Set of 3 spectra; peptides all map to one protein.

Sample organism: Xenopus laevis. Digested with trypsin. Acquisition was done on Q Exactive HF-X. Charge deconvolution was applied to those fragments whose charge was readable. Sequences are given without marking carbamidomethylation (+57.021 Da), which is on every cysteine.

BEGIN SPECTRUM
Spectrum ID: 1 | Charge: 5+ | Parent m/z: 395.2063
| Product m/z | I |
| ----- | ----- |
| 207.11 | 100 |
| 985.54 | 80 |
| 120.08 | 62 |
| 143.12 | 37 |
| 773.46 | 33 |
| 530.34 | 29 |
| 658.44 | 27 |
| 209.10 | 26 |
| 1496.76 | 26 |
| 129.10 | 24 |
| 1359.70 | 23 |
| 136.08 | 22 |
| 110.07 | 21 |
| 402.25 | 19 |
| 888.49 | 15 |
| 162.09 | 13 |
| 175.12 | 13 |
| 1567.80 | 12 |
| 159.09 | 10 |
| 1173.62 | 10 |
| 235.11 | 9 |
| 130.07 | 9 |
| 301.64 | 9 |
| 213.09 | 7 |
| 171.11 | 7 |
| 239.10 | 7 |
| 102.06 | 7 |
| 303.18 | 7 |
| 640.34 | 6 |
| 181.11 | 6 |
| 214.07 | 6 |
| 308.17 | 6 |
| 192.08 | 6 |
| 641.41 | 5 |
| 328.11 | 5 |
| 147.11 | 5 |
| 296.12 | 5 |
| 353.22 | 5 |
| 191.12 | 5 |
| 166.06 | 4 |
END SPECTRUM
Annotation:
175.12,y1 +R
303.18,y2 +Q
402.25,y3 +V
530.34,y4 +K
658.44,y5 +K
773.46,y6 +D
888.49,y7 +D
985.54,y8 +P
1173.62,y10 +ST
1359.70,y11 +W
1496.76,y12 +H
1567.80,y13 +A
235.11,b2 +SF
641.41,y5-NH3
207.11,a2
143.12,int(AV-CO)
171.11,int(AV)
181.11,int(AH-CO)
209.10,int(AH)
213.09,int(PD)
308.17,int(VAH)
328.11,int(PDD)
110.07,immonium H
120.08,immonium F
159.09,immonium W
Rank 1: SFAVAHWSTPDDKKVQR
Probability correct: 99%
Not ruled out: none

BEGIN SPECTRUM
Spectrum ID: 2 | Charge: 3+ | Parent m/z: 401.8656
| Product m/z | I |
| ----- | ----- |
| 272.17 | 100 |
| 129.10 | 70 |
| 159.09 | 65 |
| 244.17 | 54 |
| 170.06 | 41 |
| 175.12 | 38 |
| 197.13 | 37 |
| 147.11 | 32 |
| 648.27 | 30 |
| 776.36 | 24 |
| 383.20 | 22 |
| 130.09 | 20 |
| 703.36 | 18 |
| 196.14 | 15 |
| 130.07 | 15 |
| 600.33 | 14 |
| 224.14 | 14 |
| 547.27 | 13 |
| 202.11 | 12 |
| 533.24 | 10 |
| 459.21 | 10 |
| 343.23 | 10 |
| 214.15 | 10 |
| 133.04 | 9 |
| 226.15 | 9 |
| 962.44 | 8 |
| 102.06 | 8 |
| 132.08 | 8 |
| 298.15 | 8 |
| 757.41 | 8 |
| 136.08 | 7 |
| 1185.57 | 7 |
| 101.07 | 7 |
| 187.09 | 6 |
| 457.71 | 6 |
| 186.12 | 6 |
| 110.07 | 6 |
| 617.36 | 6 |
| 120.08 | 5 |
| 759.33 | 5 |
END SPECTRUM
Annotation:
147.11,y1 +K
244.17,y2 +P
533.24,y4 +CE
648.27,y5 +D
776.36,y6 +K
962.44,y7 +W
129.10,y1-H2O
130.09,y1-NH3
226.15,y2-H2O
759.33,y6-NH3
224.14,b2-H2O
101.07,a1
214.15,a2
102.06,immonium E
133.04,immonium C(cam)
159.09,immonium W
Rank 1: QLWKDCEPK
Probability correct: 99%
Not ruled out: none

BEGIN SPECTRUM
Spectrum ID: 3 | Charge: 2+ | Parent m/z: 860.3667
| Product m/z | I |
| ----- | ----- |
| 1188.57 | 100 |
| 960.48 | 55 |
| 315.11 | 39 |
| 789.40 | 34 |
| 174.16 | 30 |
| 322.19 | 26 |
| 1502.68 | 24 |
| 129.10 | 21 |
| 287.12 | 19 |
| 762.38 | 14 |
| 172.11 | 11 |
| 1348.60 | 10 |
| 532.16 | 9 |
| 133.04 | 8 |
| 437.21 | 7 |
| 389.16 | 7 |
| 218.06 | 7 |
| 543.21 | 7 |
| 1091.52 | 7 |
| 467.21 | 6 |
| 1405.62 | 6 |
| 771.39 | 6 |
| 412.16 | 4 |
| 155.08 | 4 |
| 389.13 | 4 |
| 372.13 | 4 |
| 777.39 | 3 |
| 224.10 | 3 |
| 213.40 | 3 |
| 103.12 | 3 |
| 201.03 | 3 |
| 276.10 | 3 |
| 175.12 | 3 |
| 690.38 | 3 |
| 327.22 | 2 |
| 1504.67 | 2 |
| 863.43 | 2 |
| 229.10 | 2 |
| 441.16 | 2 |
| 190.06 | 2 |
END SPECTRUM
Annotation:
175.12,y1 +R
322.19,y2 +F
437.21,y3 +D
762.38,y6 +PLD
863.43,y7 +T
960.48,y8 +P
1091.52,y9 +M
1188.57,y10 +P
1348.60,y11 +C
1405.62,y12 +G
1502.68,y13 +P
218.06,b2 +GC
315.11,b3 +P
372.13,b4 +G
532.16,b5 +C
190.06,a2
287.12,a3
155.08,int(PG)
229.10,int(PM)
389.13,int(CPM)
412.16,int(PGCP)
543.21,int(PGCPM)
133.04,immonium C(cam)
Rank 1: GCPGCPMPTPLDDFR
Probability correct: 99%
Not ruled out: none

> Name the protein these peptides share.
Fetuin-B (fetub.L, A0A1L8GA27).

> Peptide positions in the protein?
QLWKDCEPK (99-107), GCPGCPMPTPLDDFR (147-161), SFAVAHWSTPDDKKVQR (239-255).

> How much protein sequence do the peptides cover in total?
10% (41 of 429 residues).